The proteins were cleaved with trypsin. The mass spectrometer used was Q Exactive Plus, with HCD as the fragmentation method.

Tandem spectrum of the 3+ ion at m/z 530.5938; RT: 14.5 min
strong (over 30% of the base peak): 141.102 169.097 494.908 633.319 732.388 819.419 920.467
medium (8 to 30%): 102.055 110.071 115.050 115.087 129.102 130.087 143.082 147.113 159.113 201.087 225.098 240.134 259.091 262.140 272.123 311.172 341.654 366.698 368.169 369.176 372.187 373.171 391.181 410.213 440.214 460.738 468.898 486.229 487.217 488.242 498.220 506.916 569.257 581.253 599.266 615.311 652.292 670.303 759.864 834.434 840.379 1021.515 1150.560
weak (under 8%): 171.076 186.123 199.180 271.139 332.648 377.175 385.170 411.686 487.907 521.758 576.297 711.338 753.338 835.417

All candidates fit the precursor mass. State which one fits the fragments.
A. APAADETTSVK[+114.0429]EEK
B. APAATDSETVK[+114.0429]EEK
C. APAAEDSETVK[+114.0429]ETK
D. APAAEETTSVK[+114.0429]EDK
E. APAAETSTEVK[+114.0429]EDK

The answer is D.

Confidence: 0.99
Peak annotations: y(1) = 147.113 | y(2) = 262.140 | y(3) = 391.181 | y(4) = 633.319 | y(5) = 732.388 | y(5)^2 = 366.698 | y(6) = 819.419 | y(6)^2 = 410.213 | y(7) = 920.467 | y(7)^2 = 460.738 | y(8) = 1021.515 | y(9) = 1150.560 | y(12)^2 = 711.338 | y(13)^2 = 759.864 | y(13)^3 = 506.916 | b(2) = 169.097 | b(3) = 240.134 | b(4) = 311.172 | b(5) = 440.214 | b(6) = 569.257 | b(7) = 670.303 | y(1)-H2O = 129.102 | y(1)-NH3 = 130.087 | y(3)-H2O = 373.171 | y(4)-H2O = 615.311 | b(7)-H2O = 652.292 | b(8)-H2O = 753.338 | b(9)-H2O = 840.379 | a(2) = 141.102 | AA-CO internal = 115.087 | AA internal = 143.082 | AE internal = 201.087 | EE internal = 259.091 | AAE internal = 272.123 | PAAE internal = 369.176 | K[+114.0429]E internal = 372.187 | K[+114.0429]ED internal = 487.217 | PAAEE internal = 498.220 | PAAEET internal = 599.266 | E immonium = 102.055